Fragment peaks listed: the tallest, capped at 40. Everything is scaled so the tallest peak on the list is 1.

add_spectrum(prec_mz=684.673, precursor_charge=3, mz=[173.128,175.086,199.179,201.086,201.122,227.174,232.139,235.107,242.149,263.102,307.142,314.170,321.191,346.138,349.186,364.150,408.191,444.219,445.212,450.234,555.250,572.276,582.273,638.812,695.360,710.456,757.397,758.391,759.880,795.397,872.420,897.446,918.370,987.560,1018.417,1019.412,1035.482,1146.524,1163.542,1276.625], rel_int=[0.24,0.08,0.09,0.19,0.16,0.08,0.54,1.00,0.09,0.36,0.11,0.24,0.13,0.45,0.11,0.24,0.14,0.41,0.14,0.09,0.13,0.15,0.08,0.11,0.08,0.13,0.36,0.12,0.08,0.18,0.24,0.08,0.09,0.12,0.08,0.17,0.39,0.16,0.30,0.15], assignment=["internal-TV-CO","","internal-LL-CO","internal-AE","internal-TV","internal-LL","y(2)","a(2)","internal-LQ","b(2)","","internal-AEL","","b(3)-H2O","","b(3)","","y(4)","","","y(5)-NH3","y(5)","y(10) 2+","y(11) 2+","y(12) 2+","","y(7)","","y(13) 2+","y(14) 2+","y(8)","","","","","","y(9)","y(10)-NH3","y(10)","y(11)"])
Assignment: DFTVAELLQYDGKQPDGR 99%
Theoretical neutral mass: 2050.9960 Da; Bonds covered: 13 of 17; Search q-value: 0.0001; Source protein: Uncharacterized protein (5564249, Q0IFR2); Location: 72-89; Precursor neutral mass: 2050.997 Da

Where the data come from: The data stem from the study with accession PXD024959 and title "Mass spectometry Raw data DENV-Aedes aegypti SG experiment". Organisms in this study: Aedes aegypti and Dengue virus. Peptides were generated by digestion with trypsin.